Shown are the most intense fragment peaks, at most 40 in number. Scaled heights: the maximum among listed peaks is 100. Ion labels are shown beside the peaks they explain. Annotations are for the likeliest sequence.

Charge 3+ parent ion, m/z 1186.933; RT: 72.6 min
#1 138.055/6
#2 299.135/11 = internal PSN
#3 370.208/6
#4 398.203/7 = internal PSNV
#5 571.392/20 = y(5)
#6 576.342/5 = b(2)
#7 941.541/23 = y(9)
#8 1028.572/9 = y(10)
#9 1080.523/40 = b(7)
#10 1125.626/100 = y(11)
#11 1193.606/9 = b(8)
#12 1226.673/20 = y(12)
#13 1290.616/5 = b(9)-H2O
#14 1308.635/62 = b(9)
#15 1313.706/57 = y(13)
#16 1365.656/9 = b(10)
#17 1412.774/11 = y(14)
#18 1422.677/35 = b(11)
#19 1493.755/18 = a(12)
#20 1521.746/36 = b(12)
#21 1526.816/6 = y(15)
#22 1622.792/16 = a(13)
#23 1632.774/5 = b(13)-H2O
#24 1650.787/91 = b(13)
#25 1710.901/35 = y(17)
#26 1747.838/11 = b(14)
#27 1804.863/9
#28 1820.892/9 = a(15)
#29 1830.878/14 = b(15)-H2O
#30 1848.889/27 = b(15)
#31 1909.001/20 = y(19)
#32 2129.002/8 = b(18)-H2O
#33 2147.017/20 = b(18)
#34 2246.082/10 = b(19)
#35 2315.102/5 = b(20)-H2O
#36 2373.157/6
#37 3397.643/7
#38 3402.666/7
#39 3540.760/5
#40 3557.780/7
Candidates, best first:
1) (tmtpro)-RDTSSNDIN(deam)GGVEPTPSNVSTPSPSADLLGLR | 0.99
Modified residues: a TMTpro tag on the N-terminus and deamidation on N9; Share of listed intensity explained: 93%; Bonds covered: 18 of 31; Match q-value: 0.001; Protein: AP-2 complex subunit alpha (Ap2a1, A0A8I6A4J2); Species: Rattus norvegicus; Observed mass: 3557.777 Da

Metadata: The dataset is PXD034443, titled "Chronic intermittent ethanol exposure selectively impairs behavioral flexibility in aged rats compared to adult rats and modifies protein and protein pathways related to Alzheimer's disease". The sample derives from Rattus norvegicus. Young adult (8 weeks) and aged (70 weeks) rats received ethanol or water by gavage every other day ten times, then were tested for spatial memory and behavioral flexibility. Hippocampal proteomes and phosphoproteomes were compared between ethanol- and water-treated rats within each age group using TMTpro multiplexing, with one plex per age group fractionated into many runs. The sample: material: hippocampus; time: young adult (8 weeks old at start); tmt mix: ethanol gavage and water gavage rats; fraction: 15. The proteins had been digested by trypsin. Instrument for these spectra: Q Exactive HF.